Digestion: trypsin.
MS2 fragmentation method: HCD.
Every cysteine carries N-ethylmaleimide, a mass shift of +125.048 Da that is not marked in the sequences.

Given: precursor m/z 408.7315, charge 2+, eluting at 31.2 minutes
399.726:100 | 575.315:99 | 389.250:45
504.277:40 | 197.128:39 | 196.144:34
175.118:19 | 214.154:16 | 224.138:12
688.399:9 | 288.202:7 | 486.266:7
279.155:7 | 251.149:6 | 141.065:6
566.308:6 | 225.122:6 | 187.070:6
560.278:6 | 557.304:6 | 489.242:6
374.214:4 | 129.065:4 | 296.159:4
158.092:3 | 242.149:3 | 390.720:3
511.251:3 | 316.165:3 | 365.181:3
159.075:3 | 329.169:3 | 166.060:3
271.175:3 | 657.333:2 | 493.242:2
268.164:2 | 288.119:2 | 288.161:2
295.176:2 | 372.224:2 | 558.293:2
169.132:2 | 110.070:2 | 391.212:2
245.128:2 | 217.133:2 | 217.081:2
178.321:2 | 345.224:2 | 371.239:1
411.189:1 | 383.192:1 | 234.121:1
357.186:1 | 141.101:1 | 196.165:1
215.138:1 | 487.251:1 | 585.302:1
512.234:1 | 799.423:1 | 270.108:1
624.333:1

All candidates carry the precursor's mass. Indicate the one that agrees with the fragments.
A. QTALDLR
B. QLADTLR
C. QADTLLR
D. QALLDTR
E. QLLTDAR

Answer B: QLADTLR. Looking at matched b and y ions, we get 3 for A, 8 for B, 3 for C, 3 for D and 5 for E.

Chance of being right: 0.99
Ion assignments:
ion	m/z
y1-NH3	158.092
internal AD-CO	159.075
y1	175.118
internal AD	187.070
internal TL-H2O	197.128
a2	214.154
internal TL	215.138
internal DT	217.081
b2-H2O	224.138
b2-NH3	225.122
b2	242.149
internal ADT-H2O	270.108
y2-NH3	271.175
y5-H2O^2	279.155
internal ADT	288.119
y5^2	288.161
y2	288.202
b3-H2O	295.176
b3-NH3	296.159
y3-H2O	371.239
y3-NH3	372.224
y3	389.250
precursor-H2O^2	399.726
b4-NH3	411.189
y4-H2O	486.266
y4-NH3	487.251
y4	504.277
b5-H2O	511.251
b5-NH3	512.234
y5-H2O	557.304
y5-NH3	558.293
y5	575.315
b6-H2O	624.333
y6	688.399